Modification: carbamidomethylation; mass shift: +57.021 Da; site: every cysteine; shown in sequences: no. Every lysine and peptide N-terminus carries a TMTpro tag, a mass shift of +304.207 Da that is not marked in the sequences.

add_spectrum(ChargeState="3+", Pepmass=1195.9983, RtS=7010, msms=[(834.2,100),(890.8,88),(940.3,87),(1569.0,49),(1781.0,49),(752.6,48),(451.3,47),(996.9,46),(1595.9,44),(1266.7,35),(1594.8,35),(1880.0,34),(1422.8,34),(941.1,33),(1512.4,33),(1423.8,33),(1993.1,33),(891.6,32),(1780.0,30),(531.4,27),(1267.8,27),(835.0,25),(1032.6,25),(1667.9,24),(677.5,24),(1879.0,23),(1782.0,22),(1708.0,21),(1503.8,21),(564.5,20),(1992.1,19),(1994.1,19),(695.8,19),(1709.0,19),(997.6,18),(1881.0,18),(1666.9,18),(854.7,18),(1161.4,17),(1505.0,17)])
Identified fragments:
ion	m/z
y1	451.3
y2	564.5
y3	677.5
y8	1266.7
y10	1422.8
y12	1594.8
y13	1708.0
y13^2+	854.7
b2	531.4
b6	1032.6
b10	1503.8
b10^2+	752.6
b11	1666.9
b12	1780.0
b13	1879.0
b13^2+	940.3
b14	1992.1
b14^2+	996.9
y8 isotope	1267.8
y10 isotope	1423.8
b10 isotope	1505.0
y13 isotope	1709.0
Top hit: LLPQYLDQDLYIVIN[Deamidated]GGVEETTELLK
Certainty: likely
Precursor neutral mass: 3584.973 Da

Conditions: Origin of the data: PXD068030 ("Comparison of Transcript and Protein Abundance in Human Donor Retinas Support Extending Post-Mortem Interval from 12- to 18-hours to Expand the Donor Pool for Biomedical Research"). Material from Homo sapiens was analysed. Sample details: material: retina (macular punch inferior to fovea); mixed in multiplex: post-mortem interval 12 h and 18 h, 7 donors; fraction: high pH fraction 27% acetonitrile. The protease here was trypsin. Instrument: Orbitrap Eclipse; fragmentation: CID. Fragment tolerance: 0.5 m/z.